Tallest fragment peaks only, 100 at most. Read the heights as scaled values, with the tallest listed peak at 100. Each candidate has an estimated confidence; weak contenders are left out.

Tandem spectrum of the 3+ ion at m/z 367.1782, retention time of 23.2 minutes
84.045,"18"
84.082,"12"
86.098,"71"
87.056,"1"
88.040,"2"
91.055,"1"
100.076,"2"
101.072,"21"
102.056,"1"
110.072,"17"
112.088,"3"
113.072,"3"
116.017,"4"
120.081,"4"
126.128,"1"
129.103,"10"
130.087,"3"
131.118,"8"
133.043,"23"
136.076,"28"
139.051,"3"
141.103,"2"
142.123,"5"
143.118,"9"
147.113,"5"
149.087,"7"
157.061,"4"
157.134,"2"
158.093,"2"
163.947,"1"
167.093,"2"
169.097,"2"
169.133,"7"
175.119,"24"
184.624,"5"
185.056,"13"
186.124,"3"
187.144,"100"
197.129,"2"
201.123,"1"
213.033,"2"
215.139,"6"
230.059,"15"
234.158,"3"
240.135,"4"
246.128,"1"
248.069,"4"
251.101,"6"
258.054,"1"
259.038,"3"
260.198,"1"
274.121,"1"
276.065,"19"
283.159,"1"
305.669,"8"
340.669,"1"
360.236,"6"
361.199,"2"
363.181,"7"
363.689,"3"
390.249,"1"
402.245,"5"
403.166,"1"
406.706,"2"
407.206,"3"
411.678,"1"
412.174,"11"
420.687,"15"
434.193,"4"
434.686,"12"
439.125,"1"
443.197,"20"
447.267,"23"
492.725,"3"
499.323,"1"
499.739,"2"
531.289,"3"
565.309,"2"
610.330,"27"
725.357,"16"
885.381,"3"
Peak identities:
| m/z | ion |
|---|---|
| 175.119 | y1 +R |
| 360.236 | y2 +K(+57.02) |
| 447.267 | y3 +S |
| 610.330 | y4 +Y |
| 305.669 | y4^2 |
| 725.357 | y5 +D |
| 363.181 | y5^2 |
| 885.381 | y6 +C(+57.02) |
| 443.197 | y6^2 |
| 499.739 | y7^2 +L |
| 215.139 | b2 +TL |
| 158.093 | y1-NH3 |
| 434.193 | y6-H2O^2 |
| 434.686 | y6-NH3^2 |
| 197.129 | b2-H2O |
| 187.144 | a2 |
| 246.128 | int. LC(+57.02)-CO |
| 248.069 | int. C(+57.02)D-CO |
| 251.101 | int. YS |
| 274.121 | int. LC(+57.02) |
| 276.065 | int. C(+57.02)D |
| 439.125 | int. C(+57.02)DY |
| 86.098 | imm(L/I) |
| 88.040 | imm(D) |
| 112.088 | imm(R-NH3) |
| 133.043 | imm(C(cam)) |
| 136.076 | imm(Y) |
Rank 1: TLC(+57.02)DYSK(+57.02)R
Match probability: 0.90
PTMs: carbamidomethylation on C3 and carbamidomethylation on K7 | Formula: C45H74N14O16S | Explained intensity: 62% | Bond coverage: 7 of 7 | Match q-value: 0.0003 | Observed mass: 1098.513 Da | Order not shown by the fragments: none

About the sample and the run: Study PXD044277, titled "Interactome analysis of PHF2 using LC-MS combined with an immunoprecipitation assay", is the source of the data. Sample from Homo sapiens. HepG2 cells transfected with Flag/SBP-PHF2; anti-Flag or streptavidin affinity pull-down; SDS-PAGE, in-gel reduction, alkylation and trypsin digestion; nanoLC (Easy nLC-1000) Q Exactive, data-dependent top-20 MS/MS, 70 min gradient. The sample: strain: HepG2; material: cells; genotype: overexpression of Flag/SBP-tagged PHF2; extract: anti-Flag affinity pull-down; treatment: bait: Flag/SBP-PHF2. Protein cleavage by trypsin. For these measurements the instrument was Q Exactive and fragmentation was done by HCD.